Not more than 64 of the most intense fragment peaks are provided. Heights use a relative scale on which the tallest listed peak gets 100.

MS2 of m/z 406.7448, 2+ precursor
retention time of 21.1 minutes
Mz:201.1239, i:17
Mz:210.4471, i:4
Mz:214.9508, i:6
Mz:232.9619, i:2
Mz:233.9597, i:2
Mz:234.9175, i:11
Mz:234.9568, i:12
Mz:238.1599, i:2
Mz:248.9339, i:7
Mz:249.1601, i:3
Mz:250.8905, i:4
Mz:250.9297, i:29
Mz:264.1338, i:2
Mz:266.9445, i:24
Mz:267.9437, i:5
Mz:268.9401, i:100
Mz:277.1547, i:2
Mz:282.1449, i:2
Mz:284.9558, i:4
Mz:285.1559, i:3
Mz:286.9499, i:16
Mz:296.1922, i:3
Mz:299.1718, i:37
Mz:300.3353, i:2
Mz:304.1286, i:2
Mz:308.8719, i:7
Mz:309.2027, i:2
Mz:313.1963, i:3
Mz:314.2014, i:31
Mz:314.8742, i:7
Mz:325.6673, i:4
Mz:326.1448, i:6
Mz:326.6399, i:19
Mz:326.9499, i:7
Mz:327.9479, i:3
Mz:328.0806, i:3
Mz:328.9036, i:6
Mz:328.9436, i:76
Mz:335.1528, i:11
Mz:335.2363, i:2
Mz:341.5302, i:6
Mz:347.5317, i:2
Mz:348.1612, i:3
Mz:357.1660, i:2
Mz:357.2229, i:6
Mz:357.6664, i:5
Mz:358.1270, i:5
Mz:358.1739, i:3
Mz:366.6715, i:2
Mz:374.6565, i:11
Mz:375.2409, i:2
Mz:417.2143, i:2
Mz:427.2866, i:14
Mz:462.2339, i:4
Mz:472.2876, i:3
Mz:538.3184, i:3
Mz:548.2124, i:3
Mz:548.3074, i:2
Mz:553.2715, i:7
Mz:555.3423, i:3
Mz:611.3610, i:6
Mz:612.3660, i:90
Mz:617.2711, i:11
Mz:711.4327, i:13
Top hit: TVGQLYK[+4.0251], probability 99%
Chemical formula: C37H57[2H]4N9O11 | Intensity explained: 31% | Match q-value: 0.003 | Stretches of unproven order: Y6-K7
What each peak is:
ion	m/z
y2	314.2014
y3	427.2866
y4	555.3423
y5	612.3660
y6	711.4327
b2	201.1239
y2-H2O	296.1922
y4-NH3	538.3184
internal VGQ	285.1559
internal GQL	299.1718
internal GQLY	462.2339

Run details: Origin (species): Homo sapiens. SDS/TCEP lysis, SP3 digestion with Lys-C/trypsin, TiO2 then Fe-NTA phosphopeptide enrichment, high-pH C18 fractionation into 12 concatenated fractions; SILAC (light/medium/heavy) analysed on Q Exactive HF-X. Sample conditions: strain: Jurkat (CD22BBz CAR clone) co-incubated with NALM6; material: cells; time: 15 min co-incubation; extract: phosphopeptides (TiO2 and Fe-NTA enrichment); fraction: high pH fraction 6. Proteins were proteolysed with trypsin. The mass spectrometer used was Q Exactive HF-X, with HCD as the fragmentation method.